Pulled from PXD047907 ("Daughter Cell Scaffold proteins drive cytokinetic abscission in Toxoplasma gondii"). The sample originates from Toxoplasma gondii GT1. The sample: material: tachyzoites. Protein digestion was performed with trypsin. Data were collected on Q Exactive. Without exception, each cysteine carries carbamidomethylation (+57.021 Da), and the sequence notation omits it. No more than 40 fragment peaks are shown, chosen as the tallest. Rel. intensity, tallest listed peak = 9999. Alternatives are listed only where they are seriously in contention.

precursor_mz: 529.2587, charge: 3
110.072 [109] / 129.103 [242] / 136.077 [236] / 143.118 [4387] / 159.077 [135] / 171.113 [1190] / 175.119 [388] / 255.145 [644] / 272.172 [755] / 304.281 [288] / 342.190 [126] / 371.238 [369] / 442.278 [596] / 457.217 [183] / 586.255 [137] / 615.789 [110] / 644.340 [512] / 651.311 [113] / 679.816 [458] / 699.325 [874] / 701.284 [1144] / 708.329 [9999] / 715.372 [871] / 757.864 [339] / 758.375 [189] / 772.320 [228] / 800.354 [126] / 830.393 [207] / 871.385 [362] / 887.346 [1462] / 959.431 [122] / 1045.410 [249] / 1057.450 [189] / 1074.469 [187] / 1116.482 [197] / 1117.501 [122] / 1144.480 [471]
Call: AVGGARDEDADSAVPR, 99%
Molecular formula: C63H104N22O26
Calculated monoisotopic mass: 1584.7492 Da
Matched intensity: 83%
Bonds covered: 15 of 15
Neutral mass: 1584.754 Da
Order taken from the database: none
Annotated peaks: 708.329 y14++, 143.118 a2, 171.113 b2, 699.325 y14-H2O++, 715.372 y7, 272.172 y2, 255.145 y2-NH3, 442.278 y4, 644.340 y6, 1144.480 b12, 679.816 y13++, 175.119 y1, 371.238 y3, 871.385 b9, 757.864 y15++, 830.393 y8, 1057.450 b11, 1074.469 y10, 159.077 internal SA, 342.190 internal GGAR, 959.431 y9, 651.311 y12++, 615.789 y11++